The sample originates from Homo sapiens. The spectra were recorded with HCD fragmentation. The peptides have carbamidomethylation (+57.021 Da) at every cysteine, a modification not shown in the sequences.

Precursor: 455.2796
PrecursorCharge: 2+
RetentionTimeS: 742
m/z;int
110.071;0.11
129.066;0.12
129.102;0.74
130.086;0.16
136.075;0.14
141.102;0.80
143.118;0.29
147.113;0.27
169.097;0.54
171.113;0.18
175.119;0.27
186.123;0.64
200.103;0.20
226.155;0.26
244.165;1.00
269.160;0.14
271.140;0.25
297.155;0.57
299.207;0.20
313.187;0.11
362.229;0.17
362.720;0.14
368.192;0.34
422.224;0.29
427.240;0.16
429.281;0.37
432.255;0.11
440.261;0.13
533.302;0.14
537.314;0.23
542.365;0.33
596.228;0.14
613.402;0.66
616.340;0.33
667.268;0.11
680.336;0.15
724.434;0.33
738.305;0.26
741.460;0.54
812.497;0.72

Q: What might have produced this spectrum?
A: PAQALGKPK (99%)

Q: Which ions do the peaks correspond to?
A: 129.102 y1-H2O; 130.086 y1-NH3; 141.102 a2; 143.118 int(LG-CO); 147.113 y1; 169.097 b2; 171.113 int(LG); 186.123 int(GK); 200.103 int(AQ); 226.155 y2-H2O; 244.165 y2; 269.160 a3; 271.140 int(AQA); 297.155 b3; 299.207 int(LGK); 313.187 int(QAL); 362.720 y7-NH3++; 368.192 b4; 429.281 y4; 542.365 y5; 613.402 y6; 724.434 y7-NH3; 741.460 y7; 812.497 y8